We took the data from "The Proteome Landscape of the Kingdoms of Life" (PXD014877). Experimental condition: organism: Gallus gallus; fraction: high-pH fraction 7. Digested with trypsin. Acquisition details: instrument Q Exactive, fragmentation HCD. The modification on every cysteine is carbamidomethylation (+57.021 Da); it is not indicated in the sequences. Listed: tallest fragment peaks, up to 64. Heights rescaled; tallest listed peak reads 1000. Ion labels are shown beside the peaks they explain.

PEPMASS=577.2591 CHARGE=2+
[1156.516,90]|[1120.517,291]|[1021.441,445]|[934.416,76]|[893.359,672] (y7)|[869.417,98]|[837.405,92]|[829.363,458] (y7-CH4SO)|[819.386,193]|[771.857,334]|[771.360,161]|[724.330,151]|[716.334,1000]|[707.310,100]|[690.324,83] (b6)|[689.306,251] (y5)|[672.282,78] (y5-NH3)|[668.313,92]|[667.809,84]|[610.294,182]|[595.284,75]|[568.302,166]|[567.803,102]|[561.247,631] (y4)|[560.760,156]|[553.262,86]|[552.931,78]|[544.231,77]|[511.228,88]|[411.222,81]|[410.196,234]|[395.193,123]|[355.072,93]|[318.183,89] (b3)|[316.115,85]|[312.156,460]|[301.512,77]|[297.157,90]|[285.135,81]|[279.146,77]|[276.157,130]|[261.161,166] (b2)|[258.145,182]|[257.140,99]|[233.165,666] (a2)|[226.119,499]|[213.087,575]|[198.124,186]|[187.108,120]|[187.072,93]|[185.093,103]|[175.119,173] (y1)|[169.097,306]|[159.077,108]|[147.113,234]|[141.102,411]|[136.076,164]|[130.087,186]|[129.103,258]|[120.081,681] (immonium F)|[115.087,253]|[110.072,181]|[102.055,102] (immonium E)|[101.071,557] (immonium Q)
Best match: FLGM(ox)QPCER
ID confidence: secure, 99%
Elemental formula: C48H76N14O15S2
Matched intensity: 32%
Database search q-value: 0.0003
Neutral mass: 1152.504 Da
Residues whose order the peaks leave open: F1-L2, C7-E8